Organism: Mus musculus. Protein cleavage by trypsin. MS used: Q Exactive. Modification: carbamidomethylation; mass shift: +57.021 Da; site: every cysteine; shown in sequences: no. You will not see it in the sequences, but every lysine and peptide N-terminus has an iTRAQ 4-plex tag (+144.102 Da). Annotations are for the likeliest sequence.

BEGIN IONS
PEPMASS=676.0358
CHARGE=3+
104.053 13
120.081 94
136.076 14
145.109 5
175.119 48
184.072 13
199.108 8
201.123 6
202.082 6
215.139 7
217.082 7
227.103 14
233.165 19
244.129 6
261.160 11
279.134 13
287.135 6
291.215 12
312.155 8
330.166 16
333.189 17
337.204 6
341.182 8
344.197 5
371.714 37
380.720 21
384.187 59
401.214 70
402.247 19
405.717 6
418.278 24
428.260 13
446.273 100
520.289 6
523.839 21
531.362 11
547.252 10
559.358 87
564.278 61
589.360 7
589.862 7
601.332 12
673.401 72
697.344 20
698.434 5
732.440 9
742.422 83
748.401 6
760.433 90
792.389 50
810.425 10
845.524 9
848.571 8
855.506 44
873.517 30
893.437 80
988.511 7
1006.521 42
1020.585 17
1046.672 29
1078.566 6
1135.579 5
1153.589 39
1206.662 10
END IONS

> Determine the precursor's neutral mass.
Multiplying (m/z − 1.00728) by 3 gives a neutral mass of 2025.086 Da.

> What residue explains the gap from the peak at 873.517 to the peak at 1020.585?
With a residue mass of 147.068, phenylalanine (F) matches the gap of 147.068.

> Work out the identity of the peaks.
120.081 [imm(F)], 136.076 [imm(Y)], 145.109 [cleaved tag], 175.119 [y1], 184.072 [int(NS-18)], 199.108 [int(PE-28)], 201.123 [int(SL)], 202.082 [int(NS)], 215.139 [int(TL)], 217.082 [int(TD)], 227.103 [int(PE)], 233.165 [int(LF-28)], 261.160 [int(LF)], 287.135 [y2-17], 312.155 [int(LTD-18)], 330.166 [int(LTD)], 333.189 [b2], 384.187 [y3-17], 401.214 [y3], 418.278 [a3], 428.260 [b3-18], 446.273 [b3], 531.362 [a4], 547.252 [y4-17], 559.358 [b4], 564.278 [y4], 673.401 [b5], 732.440 [a6], 742.422 [b6-18], 760.433 [b6], 792.389 [y6], 845.524 [a7], 855.506 [b7-18], 873.517 [b7], 893.437 [y7], 988.511 [y8-18], 1006.521 [y8], 1020.585 [b8], 1135.579 [y9-18], 1153.589 [y9]

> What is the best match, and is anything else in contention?
STLINSLFLTDLYPER
Confidence: 99%

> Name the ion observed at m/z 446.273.
That peak, m/z 446.273, is b3: the first 3 residues (STL), charge 1+.

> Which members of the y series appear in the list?
y1, y3, y4, y6, y7, y8 and y9.

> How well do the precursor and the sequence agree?
The calculated value is m/z 676.0374, and the resulting error is -2.4 ppm.